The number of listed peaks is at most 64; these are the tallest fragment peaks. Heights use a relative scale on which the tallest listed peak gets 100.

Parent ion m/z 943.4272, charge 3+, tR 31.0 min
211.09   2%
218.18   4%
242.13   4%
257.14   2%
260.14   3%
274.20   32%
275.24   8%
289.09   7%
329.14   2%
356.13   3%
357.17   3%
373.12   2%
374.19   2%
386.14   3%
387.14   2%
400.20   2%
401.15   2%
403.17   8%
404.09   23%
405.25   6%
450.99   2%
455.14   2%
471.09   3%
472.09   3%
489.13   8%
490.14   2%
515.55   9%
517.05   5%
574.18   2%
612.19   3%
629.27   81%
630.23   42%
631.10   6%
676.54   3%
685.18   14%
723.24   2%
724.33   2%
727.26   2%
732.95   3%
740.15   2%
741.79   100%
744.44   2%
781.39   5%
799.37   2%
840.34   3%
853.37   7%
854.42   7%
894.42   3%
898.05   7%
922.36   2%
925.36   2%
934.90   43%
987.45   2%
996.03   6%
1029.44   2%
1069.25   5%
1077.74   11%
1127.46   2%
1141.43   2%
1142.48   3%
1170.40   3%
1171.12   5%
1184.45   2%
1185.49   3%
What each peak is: 374.19 (y3), 840.34 (y7), 781.39 (y14 2+), 996.03 (y17 2+), 1077.74 (y18 2+), 260.14 (b3), 489.13 (b6), 685.18 (y6-H2O), 515.55 (y14-H2O 3+), 242.13 (b3-H2O), 400.20 (b5-H2O), 490.14 (b6 isotope)
Interpretation: DSGASASVYWQDGGHQLTQHEAEQAR, probability 0.90
Mods: none | Monoisotopic mass: 2827.2546 Da | Bond coverage: 7 of 25 | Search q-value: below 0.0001 | Protein's organism: Bacillus subtilis | Observed mass: 2827.260 Da | Residues whose order the peaks leave open: D1-G3, A4-A6, S7-V8, W10-D12, G13-Q19, H20-E23, Q24-R26

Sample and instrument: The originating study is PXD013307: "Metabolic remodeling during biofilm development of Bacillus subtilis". Organism of origin: Bacillus subtilis subsp. subtilis NCIB 3610 = ATCC 6051 = DSM 10. Experimental condition: strain: NCIB 3610; material: pellicle biofilm cells; time: 32 h. Protease for the digest: trypsin. Fragmentation = HCD. Fragment masses are of low resolution, good to about 0.5 m/z.